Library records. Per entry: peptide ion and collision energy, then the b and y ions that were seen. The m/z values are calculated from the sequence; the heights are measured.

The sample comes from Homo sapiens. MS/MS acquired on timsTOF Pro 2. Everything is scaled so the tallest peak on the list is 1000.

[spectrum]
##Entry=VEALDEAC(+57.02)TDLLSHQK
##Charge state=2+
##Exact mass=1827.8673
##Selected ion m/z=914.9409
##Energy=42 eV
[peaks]
300.155 1000 "b3"
657.309 727 "b6"
725.430 409 "y6"
840.457 473 "y7"
888.377 791 "b8"
941.505 109 "y8"
1101.536 964 "y9"
1172.573 373 "y10"
1330.620 400 "b12"
1416.642 200 "y12"

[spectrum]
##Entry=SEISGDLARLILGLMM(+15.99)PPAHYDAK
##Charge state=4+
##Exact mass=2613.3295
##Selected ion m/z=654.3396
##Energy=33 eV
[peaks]
330.166 472 "b3"
333.177 307 "y3"
449.725 1000 "y8²⁺"
523.242 381 "y9²⁺"
663.375 591 "b13²⁺"
673.815 670 "y12²⁺"
704.336 358 "y6"
801.389 364 "y7"
898.442 631 "y8"
991.526 358 "b19²⁺"
1042.553 295 "b10"
1045.477 653 "y9"
1143.093 688 "y21²⁺"
1176.518 494 "y10"

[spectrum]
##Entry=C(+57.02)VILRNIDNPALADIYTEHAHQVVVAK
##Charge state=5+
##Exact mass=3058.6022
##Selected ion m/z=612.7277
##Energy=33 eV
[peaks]
218.150 488 "y2"
492.768 254 "b8²⁺"
494.788 622 "y9²⁺"
549.790 1000 "b9²⁺"
598.316 45 "b10²⁺"
609.833 483 "y11²⁺"
633.835 602 "b11²⁺"
642.376 408 "b5"
643.414 373 "y6"
691.365 652 "y12²⁺"
747.907 393 "y13²⁺"
756.419 448 "b6"
780.473 438 "y7"
805.420 413 "y14²⁺"
840.939 318 "y15²⁺"
897.481 393 "y16²⁺"
1098.572 323 "b9"
1117.611 104 "y10"
1266.662 368 "b11"

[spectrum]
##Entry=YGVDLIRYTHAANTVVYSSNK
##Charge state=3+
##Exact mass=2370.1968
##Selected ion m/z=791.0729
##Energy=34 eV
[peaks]
348.188 436 "y3"
435.220 883 "y4"
598.283 776 "y5"
609.817 521 "b10²⁺"
645.336 458 "b11²⁺"
645.826 1000 "y12²⁺"
680.854 638 "b12²⁺"
697.352 223 "y6"
737.875 511 "b13²⁺"
777.881 48 "y14²⁺"
788.399 755 "b14²⁺"
796.420 207 "y7"
887.468 729 "b16²⁺"
897.468 404 "y8"
968.999 436 "b17²⁺"
969.016 383 "y17²⁺"
1011.511 234 "y9"
1012.515 569 "b18²⁺"
1026.529 548 "y18²⁺"
1056.031 319 "b19²⁺"
1081.568 564 "b9"
1082.548 500 "y10"
1104.574 372 "y20²⁺"
1153.585 367 "y11"
1290.644 303 "y12"
1360.701 447 "b12"

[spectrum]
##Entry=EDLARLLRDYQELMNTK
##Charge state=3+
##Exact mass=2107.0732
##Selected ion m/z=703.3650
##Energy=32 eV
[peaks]
362.203 464 "y3"
493.244 728 "y4"
541.801 624 "b9²⁺"
606.328 672 "y5"
623.333 1000 "b10²⁺"
649.314 624 "y10²⁺"
687.362 800 "b11²⁺"
762.398 944 "y12²⁺"
808.426 672 "b13²⁺"
840.448 656 "y13²⁺"
873.946 80 "b14²⁺"
930.967 656 "b15²⁺"
981.491 384 "b16²⁺"
1026.492 696 "y8"

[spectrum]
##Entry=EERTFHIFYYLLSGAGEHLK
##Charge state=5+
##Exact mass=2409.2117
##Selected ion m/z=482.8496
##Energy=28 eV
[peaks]
356.193 423 "y7²⁺"
397.256 370 "y3"
399.709 513 "y8²⁺"
400.688 653 "b6²⁺"
456.251 586 "y9²⁺"
457.230 1000 "b7²⁺"
512.793 393 "y10²⁺"
516.241 597 "b4"
526.298 163 "y4"
530.764 740 "b8²⁺"
583.320 473 "y5"
612.296 507 "b9²⁺"
654.357 360 "y6"
663.310 297 "b5"
711.378 543 "y7"
750.370 253 "b11²⁺"
798.410 707 "y8"
800.369 97 "b6"
913.453 613 "b7"
914.457 320 "b15²⁺"
1060.521 327 "b8"

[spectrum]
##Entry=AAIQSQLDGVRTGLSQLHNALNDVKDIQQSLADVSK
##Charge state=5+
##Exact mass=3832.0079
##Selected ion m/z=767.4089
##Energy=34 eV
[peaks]
256.166 1000 "b3"
333.213 64 "y3"
384.224 153 "b4"
471.256 624 "b5"
519.277 325 "y5"
570.312 433 "b11²⁺"
599.315 293 "b6"
602.314 758 "y11²⁺"
715.896 408 "y13²⁺"
719.393 656 "y7"
847.452 580 "y8"
1048.043 898 "y19²⁺"
1104.585 484 "y20²⁺"
1168.614 223 "y21²⁺"
1203.622 401 "y11"